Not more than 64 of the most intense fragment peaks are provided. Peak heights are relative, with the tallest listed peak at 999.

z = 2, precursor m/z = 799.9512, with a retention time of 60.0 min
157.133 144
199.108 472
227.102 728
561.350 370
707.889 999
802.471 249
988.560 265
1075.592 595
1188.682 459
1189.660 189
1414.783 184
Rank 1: AIPELSWIQGPLFK - 90%
Modified residues: none; Error: +0.6 ppm; Cleavages seen: 6 of 13; Source protein: Coatomer subunit gamma (NEZAVI_LOCUS12748, A0A9P0HLX3); Protein positions: 621-634; Species: Nezara viridula; Neutral mass: 1597.888 Da; Residues whose order the peaks leave open: A1-I2, P3-E4, I8-Q9, G10-K14
Matched peaks:
- 561.35: y5
- 802.47: y7
- 988.56: y8
- 1075.59: y9
- 1188.68: y10
- 1414.78: y12
- 707.89: y12²⁺
- 157.13: a2
- 199.11: int. PE-CO
- 227.10: int. PE

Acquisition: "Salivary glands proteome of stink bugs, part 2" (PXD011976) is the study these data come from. The sample was sourced from Nezara viridula. The sample: material: salivary glands; sex and stage: mature female; extract: soluble protein extract, trypsin digest. The proteins had been digested by trypsin. Data acquired on Q Exactive Plus.